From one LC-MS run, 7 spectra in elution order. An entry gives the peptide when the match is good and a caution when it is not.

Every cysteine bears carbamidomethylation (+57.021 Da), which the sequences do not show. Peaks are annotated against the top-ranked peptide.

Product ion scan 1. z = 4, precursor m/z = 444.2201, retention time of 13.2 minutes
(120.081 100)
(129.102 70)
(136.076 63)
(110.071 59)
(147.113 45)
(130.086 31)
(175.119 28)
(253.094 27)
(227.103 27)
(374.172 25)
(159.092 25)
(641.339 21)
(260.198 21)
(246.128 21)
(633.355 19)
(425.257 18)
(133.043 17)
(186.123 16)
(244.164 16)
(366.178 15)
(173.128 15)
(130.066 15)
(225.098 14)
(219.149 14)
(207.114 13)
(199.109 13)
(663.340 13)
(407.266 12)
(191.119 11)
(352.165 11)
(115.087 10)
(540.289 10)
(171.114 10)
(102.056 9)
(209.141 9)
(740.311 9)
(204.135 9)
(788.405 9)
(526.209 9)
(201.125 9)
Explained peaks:
y1 +K	147.113
y2 +L	260.198
y3 +F	407.266
y3++	204.135
y5 +PE	633.355
y1-H2O	129.102
y1-NH3	130.086
y6-NH3++	366.178
PEF internal	374.172
CLDH internal	526.209
imm(E)	102.056
imm(H)	110.071
imm(F)	120.081
imm(C(cam))	133.043
ID: ACLDHVDKSDPEFLK
Confidence in the match: more likely than not
Precursor neutral mass: 1772.851 Da

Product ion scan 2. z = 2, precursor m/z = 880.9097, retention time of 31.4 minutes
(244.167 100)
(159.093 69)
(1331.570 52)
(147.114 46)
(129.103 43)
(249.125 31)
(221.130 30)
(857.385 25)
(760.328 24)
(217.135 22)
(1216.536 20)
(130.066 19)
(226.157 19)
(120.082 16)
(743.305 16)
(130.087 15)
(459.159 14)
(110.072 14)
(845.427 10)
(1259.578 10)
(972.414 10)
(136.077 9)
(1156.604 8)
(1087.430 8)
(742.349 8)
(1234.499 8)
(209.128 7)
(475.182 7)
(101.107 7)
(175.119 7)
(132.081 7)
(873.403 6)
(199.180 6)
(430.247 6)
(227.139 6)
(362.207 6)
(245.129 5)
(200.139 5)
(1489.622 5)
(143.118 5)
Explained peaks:
y1 +K	147.114
y2 +P	244.167
y3 +W	430.247
b2 +PF	245.129
b4 +DD	475.182
b6 +ER	760.328
b7 +I	873.403
b10 +PMD	1216.536
b11 +D	1331.570
y1-H2O	129.103
y1-NH3	130.087
y2-H2O	226.157
y2-NH3	227.139
b6-NH3	743.305
a2	217.135
PMDD internal	459.159
imm(K)	101.107
imm(F)	120.082
imm(W)	159.093
ID: PFDDERIPMDDWPK
Confidence in the match: almost certain
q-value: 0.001; Precursor neutral mass: 1759.805 Da

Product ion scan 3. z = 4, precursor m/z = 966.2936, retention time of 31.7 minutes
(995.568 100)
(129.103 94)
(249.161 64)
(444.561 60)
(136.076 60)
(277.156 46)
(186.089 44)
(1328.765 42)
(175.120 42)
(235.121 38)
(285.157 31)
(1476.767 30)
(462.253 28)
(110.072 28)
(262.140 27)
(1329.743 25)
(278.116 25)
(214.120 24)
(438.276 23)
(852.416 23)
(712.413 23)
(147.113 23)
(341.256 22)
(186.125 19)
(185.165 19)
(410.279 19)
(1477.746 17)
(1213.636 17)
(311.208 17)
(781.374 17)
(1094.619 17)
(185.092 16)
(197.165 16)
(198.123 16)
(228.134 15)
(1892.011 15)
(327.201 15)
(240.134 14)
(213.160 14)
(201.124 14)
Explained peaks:
y1 +R	175.120
y7	712.413
y10 +PSV	995.568
y13 +PHV	1328.765
y18	1892.011
b2 +YI	277.156
a2	249.161
ANV internal	285.157
NVL internal	327.201
imm(H)	110.072
imm(Y)	136.076
ID: YIANVLVNGPSTVLATDLKPSHIEPHVPSVPSGKPAR picked at isotope +1
Confidence in the match: less likely
Competing matches: YIANVLVN(deam)GPSTVLATDLKPSHIEPHVPSVPSGKPAR (less likely); YIAN(deam)VLVNGPSTVLATDLKPSHIEPHVPSVPSGKPAR (less likely)
Deamidation and a 13C precursor both add about 1 Da.
Precursor neutral mass: 3861.145 Da (M+1 peak)

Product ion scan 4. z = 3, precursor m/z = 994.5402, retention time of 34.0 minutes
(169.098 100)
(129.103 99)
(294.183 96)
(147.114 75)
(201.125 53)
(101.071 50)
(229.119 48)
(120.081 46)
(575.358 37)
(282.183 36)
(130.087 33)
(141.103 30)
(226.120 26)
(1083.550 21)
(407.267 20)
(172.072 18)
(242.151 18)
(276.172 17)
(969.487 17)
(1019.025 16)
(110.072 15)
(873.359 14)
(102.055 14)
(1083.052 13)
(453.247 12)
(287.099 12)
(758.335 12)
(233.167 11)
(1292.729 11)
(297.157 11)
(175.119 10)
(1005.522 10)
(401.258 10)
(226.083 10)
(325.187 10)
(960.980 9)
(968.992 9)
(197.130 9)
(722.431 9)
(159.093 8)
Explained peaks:
y1 +K	147.114
y2 +F	294.183
y3 +I	407.267
y5 +PA	575.358
b2 +VE	229.119
b7	758.335
b8 +D	873.359
b18++	969.487
b19++ +V	1019.025
b20++ +Q	1083.052
y1-H2O	129.103
y1-NH3	130.087
y2-H2O	276.172
b18-NH3++	960.980
a2	201.125
PA-CO internal	141.103
PA internal	169.098
NG internal	172.072
QP internal	226.120
QL internal	242.151
PAI internal	282.183
NGD internal	287.099
QPA internal	297.157
PAGV internal	325.187
PAGVQ internal	453.247
imm(Q)	101.071
imm(E)	102.055
imm(F)	120.081
b20++ iso1	1083.550
ID: VENGDKDDIETNLLRPAGVQLQPAIFK picked at isotope +1
Confidence in the match: highly likely
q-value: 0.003; Precursor neutral mass: 2980.599 Da (M+1 peak)

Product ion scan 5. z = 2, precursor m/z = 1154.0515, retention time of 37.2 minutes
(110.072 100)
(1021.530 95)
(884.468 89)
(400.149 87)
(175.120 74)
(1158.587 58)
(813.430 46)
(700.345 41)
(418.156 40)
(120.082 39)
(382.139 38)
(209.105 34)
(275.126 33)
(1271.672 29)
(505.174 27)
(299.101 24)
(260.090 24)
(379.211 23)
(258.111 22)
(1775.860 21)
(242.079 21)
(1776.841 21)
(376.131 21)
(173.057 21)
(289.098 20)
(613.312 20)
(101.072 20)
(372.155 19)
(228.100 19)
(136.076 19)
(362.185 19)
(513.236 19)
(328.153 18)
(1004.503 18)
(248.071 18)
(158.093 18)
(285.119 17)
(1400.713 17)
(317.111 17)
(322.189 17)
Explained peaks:
y1 +R	175.120
y2 +F	322.189
y3 +G	379.211
y5 +SF	613.312
y6 +S	700.345
y7 +L	813.430
y8 +A	884.468
y9 +H	1021.530
y10 +H	1158.587
y11 +L	1271.672
y12 +E	1400.713
b2 +DG	173.057
b3 +S	260.090
b4 +G	317.111
b5 +T	418.156
y1-NH3	158.093
y3-NH3	362.185
y9-NH3	1004.503
b3-H2O	242.079
b4-H2O	299.101
b5-H2O	400.149
b6-H2O	513.236
HA internal	209.105
SC internal	248.071
QE internal	258.111
HH internal	275.126
CQ internal	289.098
SCQ internal	376.131
SCQE internal	505.174
imm(Q)	101.072
imm(H)	110.072
imm(F)	120.082
ID: DGSGTISCQELHHALSSFGFR picked at isotope +1
Confidence in the match: highly likely
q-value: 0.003; Precursor neutral mass: 2306.088 Da (M+1 peak)

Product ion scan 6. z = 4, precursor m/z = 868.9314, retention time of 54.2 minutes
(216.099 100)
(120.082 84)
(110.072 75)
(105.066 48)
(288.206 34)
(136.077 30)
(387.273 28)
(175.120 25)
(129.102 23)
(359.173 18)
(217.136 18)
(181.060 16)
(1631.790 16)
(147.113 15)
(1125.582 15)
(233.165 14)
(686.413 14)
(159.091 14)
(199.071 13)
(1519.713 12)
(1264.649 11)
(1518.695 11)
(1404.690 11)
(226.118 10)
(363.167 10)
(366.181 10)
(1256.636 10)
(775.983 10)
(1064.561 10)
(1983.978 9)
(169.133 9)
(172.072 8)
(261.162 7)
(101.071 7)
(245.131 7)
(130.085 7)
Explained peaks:
y1 +R	175.120
y2 +I	288.206
y3 +V	387.273
y6 +ALD	686.413
y9 +FYE	1125.582
y10 +M	1256.636
y13 +LDF	1631.790
b2 +SQ	216.099
b3 +F	363.167
y24-H2O++	1404.690
b2-NH3	199.071
GN internal	172.072
FL-CO internal	233.165
FL internal	261.162
HLD internal	366.181
imm(Q)	101.071
imm(H)	110.072
imm(F)	120.082
imm(Y)	136.077
ID: SQFLGNNSYLHGSTPTHLDFMFYEALDVIR
Confidence in the match: highly likely
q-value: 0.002; Precursor neutral mass: 3471.696 Da

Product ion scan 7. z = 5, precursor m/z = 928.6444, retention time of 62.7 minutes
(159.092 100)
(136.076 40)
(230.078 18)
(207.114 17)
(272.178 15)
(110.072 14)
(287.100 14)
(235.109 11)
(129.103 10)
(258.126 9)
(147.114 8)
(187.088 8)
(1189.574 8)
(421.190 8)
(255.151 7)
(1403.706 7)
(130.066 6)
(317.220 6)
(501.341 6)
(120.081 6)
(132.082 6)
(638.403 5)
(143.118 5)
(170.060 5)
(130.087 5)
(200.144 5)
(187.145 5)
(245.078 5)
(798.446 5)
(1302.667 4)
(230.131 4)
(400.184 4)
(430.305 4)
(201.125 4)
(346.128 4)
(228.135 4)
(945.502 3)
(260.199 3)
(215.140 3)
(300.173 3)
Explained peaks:
y1 +K	147.114
y2 +L	260.199
y3 +G	317.220
y4 +L	430.305
y5 +A	501.341
y6 +H	638.403
y8 +FC	945.502
y10 +DE	1189.574
y11 +L	1302.667
y12 +T	1403.706
b2 +YA	235.109
b3 +W	421.190
y1-H2O	129.103
y1-NH3	130.087
a2	207.114
IT-CO internal	187.145
IT internal	215.140
LN internal	228.135
ND internal	230.078
AW-CO internal	230.131
ED internal	245.078
AW internal	258.126
WL-CO internal	272.178
NDG internal	287.100
WL internal	300.173
TED internal	346.128
LNDG internal	400.184
imm(H)	110.072
imm(F)	120.081
imm(Y)	136.076
imm(W)	159.092
ID: YAWLNDGITEDEVSHWLDKYDLN(deam)GDGNITLDEFCHALGLK picked at isotope +1
Confidence in the match: about even
Competing matches: YAWLNDGITEDEVSHWLDKYDLNGDGNITLDEFCHALGLK picked at isotope +2 (less likely); YAWLN(deam)DGITEDEVSHWLDKYDLNGDGNITLDEFCHALGLK picked at isotope +1 (less likely); YAWLNDGITEDEVSHWLDKYDLNGDGN(deam)ITLDEFCHALGLK picked at isotope +1 (less likely)
Deamidation and a 13C precursor both add about 1 Da.
Precursor neutral mass: 4638.186 Da (M+1 peak)

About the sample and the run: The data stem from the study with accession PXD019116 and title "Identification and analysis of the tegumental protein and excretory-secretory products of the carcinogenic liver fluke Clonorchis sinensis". The study covers Rattus norvegicus and Clonorchis sinensis. Experimental condition: time: adult stage. The enzyme used for digestion was trypsin. Instrument: LTQ Orbitrap Elite.